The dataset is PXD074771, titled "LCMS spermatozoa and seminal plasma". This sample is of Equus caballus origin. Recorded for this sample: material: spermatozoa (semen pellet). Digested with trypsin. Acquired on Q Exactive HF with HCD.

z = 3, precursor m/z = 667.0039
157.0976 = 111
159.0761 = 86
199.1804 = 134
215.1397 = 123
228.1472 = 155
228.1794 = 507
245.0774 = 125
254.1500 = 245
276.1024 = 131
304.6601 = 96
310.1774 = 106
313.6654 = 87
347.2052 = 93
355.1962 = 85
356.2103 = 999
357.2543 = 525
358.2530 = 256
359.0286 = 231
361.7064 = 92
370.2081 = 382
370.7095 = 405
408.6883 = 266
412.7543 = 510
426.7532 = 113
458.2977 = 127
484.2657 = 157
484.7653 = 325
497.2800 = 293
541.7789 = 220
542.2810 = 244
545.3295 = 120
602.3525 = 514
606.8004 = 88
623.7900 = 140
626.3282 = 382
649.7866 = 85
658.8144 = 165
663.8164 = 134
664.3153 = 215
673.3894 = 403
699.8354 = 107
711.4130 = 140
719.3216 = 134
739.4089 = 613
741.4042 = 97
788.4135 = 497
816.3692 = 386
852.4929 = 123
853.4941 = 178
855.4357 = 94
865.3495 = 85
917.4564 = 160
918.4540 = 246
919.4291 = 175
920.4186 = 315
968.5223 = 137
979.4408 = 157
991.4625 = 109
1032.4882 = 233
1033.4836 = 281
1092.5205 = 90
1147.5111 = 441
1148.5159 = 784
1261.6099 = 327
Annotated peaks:
739.4089 b6
357.2543 y3
602.3525 y6
788.4135 y8
1147.5111 y11
673.3894 y7
370.2081 b6²⁺
626.3282 b5
497.2800 b4
1033.4836 y10 iso1
542.2810 b9²⁺ iso1
1032.4882 y10
541.7789 b9²⁺
664.3153 b11²⁺ iso1
917.4564 y9
484.2657 b8²⁺
711.4130 a6
719.3216 b13-NH3²⁺
663.8164 b11²⁺
458.2977 y4
852.4929 b7
545.3295 y5
426.7532 b7²⁺
304.6601 b5-H2O²⁺
313.6654 b5²⁺
Possible sequences: {"RKPDEILDDEDAGSTPLK": "very high, 99%"}
Modifications: none
Error: -0.3 ppm
Intensity explained: 43%
Observed mass: 1997.990 Da